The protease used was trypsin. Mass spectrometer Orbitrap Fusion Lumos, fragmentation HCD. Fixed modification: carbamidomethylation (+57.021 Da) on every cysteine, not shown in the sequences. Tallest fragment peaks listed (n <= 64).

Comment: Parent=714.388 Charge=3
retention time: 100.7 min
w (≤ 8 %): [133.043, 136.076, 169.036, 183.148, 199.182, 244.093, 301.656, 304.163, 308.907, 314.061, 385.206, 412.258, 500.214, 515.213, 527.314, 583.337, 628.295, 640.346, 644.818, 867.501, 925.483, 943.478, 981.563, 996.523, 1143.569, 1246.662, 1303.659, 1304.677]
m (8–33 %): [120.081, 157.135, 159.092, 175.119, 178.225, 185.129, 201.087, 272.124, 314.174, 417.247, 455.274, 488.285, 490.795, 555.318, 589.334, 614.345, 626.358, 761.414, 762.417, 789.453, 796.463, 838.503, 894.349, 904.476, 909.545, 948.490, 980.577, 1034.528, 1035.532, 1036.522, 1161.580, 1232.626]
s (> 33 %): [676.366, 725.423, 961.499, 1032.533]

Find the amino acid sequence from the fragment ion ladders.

The precursor ion at m/z 714.388 carries charge 3+, so its neutral mass is 2140.142 Da.

Series: y; read from: C-terminus; start: water plus a proton (19.018):
y1 175.119: +156.101 = R
y2 304.163: +129.044 = E
y3 417.247: +113.084 = L/I
y4 488.285: +71.038 = A
y5 589.334: +101.049 = T
y6 676.366: +87.032 = S
y7 789.453: +113.087 = L/I
y8 904.476: +115.023 = D
y9 961.499: +57.023 = G
y10 1032.533: +71.034 = A
y11 1161.580: +129.047 = E
y12 1232.626: +71.046 = A
y13 1303.659: +71.033 = A
From the last y ion up to MH+: 837.49 = a gap that this step does not resolve

The b series is read from the N-terminus and starts from a proton (1.007):
b2 185.129: +184.122 = maybe A + L/I; order not shown
b3 314.174: +129.045 = E
b5 555.318: +241.144 = maybe L/I + Q; order not shown
b6 626.358: +71.040 = A
b7 725.423: +99.065 = V
b8 838.503: +113.080 = L/I
b9 909.545: +71.042 = A
b10 980.577: +71.032 = A

Reading, N- to C-terminus: <184.122>E<241.144>AVLAAEAGDLSTALER (unresolved stretches are given as masses). L stands for leucine or isoleucine, which have the same mass.

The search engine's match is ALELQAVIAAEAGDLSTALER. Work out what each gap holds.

AL weighs 184.121, for the gap of 184.122.
LQ weighs 241.143, for the gap of 241.144.
Whole peptide: calculated 2140.138 Da, measured 2140.142.

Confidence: 0.99
Peak identities: 175.119 (y1), 304.163 (y2), 417.247 (y3), 488.285 (y4), 589.334 (y5), 676.366 (y6), 789.453 (y7), 904.476 (y8), 961.499 (y9), 1032.533 (y10), 1161.580 (y11), 1232.626 (y12), 1303.659 (y13), 185.129 (b2), 314.174 (b3), 555.318 (b5), 626.358 (b6), 725.423 (b7), 838.503 (b8), 909.545 (b9), 980.577 (b10), 943.478 (y9-H2O), 1143.569 (y11-H2O), 157.135 (a2), 201.087 (AE internal), 244.093 (AGD internal), 272.124 (AAE internal), 412.258 (LQAV internal)